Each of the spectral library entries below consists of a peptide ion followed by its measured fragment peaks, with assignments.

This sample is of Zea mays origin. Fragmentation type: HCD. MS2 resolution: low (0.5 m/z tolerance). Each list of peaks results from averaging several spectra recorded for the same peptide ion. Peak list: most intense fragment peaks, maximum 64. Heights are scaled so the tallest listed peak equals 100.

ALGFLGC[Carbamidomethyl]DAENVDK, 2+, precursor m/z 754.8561
[129.7,38]
[136.0,28]
[147.2,16] y1
[157.1,46] a2
[173.2,16]
[175.1,14]
[177.1,15]
[185.2,33] b2
[187.1,18]
[199.2,13]
[201.2,13]
[205.1,11]
[215.2,11]
[217.2,12]
[226.2,12]
[233.2,11]
[242.2,39] b3
[261.2,19]
[262.2,21] y2
[276.2,11]
[287.3,12]
[318.2,19]
[346.3,13]
[353.2,11]
[361.3,42] y3
[364.4,13]
[372.2,13]
[389.2,23] b4
[419.3,13]
[446.3,13]
[475.3,26] y4
[486.4,15]
[532.5,12]
[536.4,22]
[561.2,13]
[579.5,18]
[604.5,12] y5
[651.4,15]
[675.4,17] y6
[692.5,18]
[736.8,13]
[745.8,20] precursor-H2O^2+
[746.4,15]
[752.5,21]
[779.6,11]
[790.5,16] y7
[849.3,11]
[856.6,13]
[857.6,11]
[867.5,36]
[868.5,12]
[908.5,11]
[926.6,15]
[950.5,17] y8
[966.5,21]
[1007.5,100] y9
[1008.5,32] y9 iso1
[1046.5,17]
[1064.6,13]
[1067.6,19]
[1090.6,11]
[1120.5,39] y10
[1121.6,17] y10 iso1
[1324.7,19] y12
Probability: 0.99